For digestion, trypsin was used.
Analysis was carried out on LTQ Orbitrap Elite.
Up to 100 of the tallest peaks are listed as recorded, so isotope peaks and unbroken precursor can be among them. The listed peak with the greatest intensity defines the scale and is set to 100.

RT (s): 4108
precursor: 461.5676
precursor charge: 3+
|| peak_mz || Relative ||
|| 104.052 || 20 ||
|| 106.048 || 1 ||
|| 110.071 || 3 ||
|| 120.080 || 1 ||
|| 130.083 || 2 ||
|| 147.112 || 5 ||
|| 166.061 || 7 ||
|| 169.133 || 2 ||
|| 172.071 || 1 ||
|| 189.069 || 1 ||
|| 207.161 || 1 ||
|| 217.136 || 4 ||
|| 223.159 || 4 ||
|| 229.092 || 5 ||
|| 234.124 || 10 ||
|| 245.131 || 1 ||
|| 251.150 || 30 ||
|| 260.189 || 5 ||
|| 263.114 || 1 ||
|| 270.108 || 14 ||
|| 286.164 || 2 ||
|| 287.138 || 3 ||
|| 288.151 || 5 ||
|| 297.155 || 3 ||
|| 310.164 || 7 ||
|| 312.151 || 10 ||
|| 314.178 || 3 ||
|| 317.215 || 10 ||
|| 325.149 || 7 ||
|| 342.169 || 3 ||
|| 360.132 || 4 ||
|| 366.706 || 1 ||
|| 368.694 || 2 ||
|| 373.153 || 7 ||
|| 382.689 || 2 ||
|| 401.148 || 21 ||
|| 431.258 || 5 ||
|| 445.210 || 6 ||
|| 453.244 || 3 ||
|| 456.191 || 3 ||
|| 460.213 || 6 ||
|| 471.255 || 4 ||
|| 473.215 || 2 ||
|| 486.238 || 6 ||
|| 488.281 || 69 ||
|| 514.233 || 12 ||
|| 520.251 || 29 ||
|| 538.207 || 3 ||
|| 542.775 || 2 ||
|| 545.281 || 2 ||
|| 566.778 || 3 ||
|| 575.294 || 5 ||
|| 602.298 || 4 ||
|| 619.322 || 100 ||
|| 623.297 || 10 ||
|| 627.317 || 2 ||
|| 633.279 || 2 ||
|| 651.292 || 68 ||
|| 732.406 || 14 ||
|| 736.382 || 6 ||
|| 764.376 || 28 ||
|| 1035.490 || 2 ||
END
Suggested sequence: IHPGN(deam)MLMGNGLK, 98%
Calculated mass: 1381.6846 Da
Mass error: -2.6 ppm
Matched intensity: 81%
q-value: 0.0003
Observed mass: 1381.681 Da
Annotation:
* 104.052 = M immonium
* 110.071 = H immonium
* 147.112 = y1
* 172.071 = int. GN
* 189.069 = int. MG
* 217.136 = int. ML-CO
* 229.092 = int. GNG
* 245.131 = int. ML
* 251.150 = b2
* 270.108 = int. PGN(deam)
* 310.164 = y6++
* 317.215 = y3
* 360.132 = int. MGNG
* 366.706 = y7++
* 382.689 = b7++
* 401.148 = int. PGN(deam)M
* 431.258 = y4
* 471.255 = y5-NH3
* 488.281 = y5
* 514.233 = int. PGN(deam)ML
* 520.251 = b5
* 566.778 = y11++
* 602.298 = y6-NH3
* 619.322 = y6
* 623.297 = a6
* 633.279 = b6-H2O
* 651.292 = b6
* 732.406 = y7
* 736.382 = a7
* 764.376 = b7
* 1035.490 = y10